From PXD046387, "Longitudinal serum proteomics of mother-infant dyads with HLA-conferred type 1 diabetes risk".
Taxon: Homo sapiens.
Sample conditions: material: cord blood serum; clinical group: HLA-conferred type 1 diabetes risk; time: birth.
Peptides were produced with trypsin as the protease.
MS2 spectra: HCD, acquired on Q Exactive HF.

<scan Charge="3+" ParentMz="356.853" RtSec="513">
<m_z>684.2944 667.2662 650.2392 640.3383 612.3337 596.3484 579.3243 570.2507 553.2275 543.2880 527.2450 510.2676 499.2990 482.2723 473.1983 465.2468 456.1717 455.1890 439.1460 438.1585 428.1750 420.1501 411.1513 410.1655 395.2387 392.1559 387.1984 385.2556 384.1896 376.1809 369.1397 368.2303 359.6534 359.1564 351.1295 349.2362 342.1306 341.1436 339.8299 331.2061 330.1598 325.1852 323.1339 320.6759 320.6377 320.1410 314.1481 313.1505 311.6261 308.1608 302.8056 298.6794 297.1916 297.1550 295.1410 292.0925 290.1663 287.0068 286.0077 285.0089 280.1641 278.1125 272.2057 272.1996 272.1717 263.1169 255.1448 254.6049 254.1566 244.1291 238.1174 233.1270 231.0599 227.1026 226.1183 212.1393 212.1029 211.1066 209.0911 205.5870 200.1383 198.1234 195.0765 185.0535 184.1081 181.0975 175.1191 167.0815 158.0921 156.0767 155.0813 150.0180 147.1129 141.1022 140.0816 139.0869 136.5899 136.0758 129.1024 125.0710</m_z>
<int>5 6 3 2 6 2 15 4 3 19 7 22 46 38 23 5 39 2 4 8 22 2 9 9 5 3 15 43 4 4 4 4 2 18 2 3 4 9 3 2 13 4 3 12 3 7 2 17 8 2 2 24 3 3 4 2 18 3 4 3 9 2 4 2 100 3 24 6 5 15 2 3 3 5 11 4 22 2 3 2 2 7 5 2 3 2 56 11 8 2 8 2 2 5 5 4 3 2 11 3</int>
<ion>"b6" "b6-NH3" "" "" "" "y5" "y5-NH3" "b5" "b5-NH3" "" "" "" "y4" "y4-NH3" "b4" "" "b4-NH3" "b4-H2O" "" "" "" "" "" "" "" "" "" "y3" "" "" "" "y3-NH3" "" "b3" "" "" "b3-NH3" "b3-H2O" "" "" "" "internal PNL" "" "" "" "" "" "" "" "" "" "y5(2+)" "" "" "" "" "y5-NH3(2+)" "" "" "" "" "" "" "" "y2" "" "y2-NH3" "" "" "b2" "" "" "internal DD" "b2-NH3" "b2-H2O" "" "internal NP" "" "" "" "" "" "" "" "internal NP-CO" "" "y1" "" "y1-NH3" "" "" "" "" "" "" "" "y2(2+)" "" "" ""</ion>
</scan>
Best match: KDDNPNLPR
P(correct): 0.99
Elemental formula: C44H73N15O16
Calculated monoisotopic mass: 1067.5360 Da
Explained intensity: 60%
Bond coverage: 7 of 8
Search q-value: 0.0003
Order not fixed by the main ion series: K1-D2